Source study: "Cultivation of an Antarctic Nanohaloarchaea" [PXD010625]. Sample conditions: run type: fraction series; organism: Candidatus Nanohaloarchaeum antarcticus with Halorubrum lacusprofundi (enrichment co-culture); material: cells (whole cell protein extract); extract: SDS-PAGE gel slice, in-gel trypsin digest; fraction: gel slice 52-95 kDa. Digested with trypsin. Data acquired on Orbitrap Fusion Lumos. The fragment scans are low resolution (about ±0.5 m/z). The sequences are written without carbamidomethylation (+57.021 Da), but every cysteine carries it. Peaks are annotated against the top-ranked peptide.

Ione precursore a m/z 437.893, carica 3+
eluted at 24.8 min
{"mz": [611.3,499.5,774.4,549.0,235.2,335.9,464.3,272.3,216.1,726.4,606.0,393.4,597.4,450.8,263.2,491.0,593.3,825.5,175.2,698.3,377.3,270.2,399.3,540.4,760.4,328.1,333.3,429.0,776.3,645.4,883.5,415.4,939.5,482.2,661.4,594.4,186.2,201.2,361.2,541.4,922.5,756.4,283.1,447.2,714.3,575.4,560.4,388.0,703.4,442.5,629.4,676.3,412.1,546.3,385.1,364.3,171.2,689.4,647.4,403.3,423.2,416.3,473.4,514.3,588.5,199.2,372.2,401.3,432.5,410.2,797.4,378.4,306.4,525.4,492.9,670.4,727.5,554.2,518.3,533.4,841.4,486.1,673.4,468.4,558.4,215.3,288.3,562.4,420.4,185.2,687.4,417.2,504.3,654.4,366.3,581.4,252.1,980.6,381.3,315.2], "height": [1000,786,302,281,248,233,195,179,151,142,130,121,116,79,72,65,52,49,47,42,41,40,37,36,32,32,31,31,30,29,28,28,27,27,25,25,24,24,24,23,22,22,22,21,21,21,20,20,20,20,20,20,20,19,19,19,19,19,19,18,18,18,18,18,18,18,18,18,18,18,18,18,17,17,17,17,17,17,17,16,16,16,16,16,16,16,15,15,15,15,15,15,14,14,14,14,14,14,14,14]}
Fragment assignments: y1 (175.2); y2 (272.3); y5++ (335.9); y6++ (393.4); y7++ (450.8); y8++ (499.5); y9++ (549.0); y10++ (606.0); b2 (216.1)
Putative IDs:
1. TNVPDDLREPR (prob. 99%)
Mods: none
Formula: C54H90N18O20
Theoretical neutral mass: 1310.6579 Da
Matched intensity: 34%
Cleavages seen: 8 of 10
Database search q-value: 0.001
Observed mass: 1310.657 Da
Residues whose order the peaks leave open: L7-E9